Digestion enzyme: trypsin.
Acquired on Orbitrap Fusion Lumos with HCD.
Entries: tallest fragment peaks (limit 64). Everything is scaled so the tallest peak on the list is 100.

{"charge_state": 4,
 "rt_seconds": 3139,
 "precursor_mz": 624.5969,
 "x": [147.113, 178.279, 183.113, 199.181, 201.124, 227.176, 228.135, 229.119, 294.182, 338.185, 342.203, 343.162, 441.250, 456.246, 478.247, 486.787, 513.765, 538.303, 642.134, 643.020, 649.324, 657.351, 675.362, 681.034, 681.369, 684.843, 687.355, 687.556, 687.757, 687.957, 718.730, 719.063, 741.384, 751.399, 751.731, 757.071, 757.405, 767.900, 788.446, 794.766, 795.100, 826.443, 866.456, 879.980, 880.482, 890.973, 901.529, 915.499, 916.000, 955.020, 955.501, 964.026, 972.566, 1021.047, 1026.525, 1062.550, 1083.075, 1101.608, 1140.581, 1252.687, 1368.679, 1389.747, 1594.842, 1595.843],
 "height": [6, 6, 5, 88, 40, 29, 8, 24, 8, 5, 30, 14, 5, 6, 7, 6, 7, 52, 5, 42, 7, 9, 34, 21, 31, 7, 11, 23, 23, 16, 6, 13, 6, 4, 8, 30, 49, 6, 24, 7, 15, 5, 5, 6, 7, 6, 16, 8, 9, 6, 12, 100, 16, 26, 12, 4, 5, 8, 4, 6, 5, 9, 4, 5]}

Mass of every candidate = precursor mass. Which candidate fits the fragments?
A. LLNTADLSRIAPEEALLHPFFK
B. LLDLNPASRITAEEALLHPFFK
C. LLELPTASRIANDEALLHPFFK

Pick B, LLDLNPASRITAEEALLHPFFK. Compare the matched b and y ions: 16 for A, 23 for B and 15 for C.

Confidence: very high, 99%
Explained peaks:
147.113 y1+
199.181 a2+
201.124 internal-LD-CO
227.176 b2+
228.135 internal-LN
229.119 internal-LD
294.182 y2+
338.185 y5++
342.203 b3+
343.162 internal-DLN
441.250 y3+
456.246 internal-LDLN
486.787 y8++
538.303 y4+
643.020 y17+++
675.362 y5+
681.034 y18+++
681.369 y18+++ 13C
718.730 y19+++
719.063 y19+++ 13C
757.071 y20+++
757.405 y20+++ 13C
788.446 y6+
794.766 y21+++
795.100 y21+++ 13C
879.980 y15++
880.482 y15++ 13C
901.529 y7+
915.499 y16++
916.000 y16++ 13C
955.020 y17-H2O++
964.026 y17++
972.566 y8+
1021.047 y18++
1101.608 y9+
1594.842 b15+
1595.843 b15+ 13C